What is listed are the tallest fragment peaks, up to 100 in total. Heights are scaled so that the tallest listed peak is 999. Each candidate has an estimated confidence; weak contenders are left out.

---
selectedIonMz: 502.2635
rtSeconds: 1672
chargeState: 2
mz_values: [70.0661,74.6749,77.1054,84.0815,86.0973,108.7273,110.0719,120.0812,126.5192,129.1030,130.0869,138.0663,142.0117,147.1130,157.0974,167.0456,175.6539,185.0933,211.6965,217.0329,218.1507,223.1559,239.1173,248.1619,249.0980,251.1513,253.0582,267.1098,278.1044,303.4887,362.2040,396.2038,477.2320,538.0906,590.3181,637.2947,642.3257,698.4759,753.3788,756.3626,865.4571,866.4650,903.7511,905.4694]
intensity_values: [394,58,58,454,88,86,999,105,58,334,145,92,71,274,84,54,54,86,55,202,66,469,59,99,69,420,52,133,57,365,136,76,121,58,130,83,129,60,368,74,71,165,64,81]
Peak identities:
y1 147.1130
y2 248.1619
y3 362.2040
y4 477.2320
y4^2+ 239.1173
y5 590.3181
y6 753.3788
y7 866.4650
b2 251.1513
b5 642.3257
b6 756.3626
y1-H2O 129.1030
y1-NH3 130.0869
b3-H2O 396.2038
a2 223.1559
immonium K-NH3 84.0815
immonium L/I 86.0973
immonium H 110.0719
First choice: HLYLDNTK [confident, 99%]
Mods: none; Chemical formula: C45H70N12O14; Error: -1.0 ppm; Intensity explained: 63%; Cleavages seen: 7 of 7; Observed mass: 1002.512 Da; Order taken from the database: none

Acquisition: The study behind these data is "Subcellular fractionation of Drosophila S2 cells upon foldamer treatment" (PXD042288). The sample comes from Drosophila melanogaster. Conditions of this sample: material: cultured cells; medium: Schneider's Drosophila medium; time: 48 h. enzyme=trypsin. MS2 spectra: HCD, acquired on Q Exactive HF.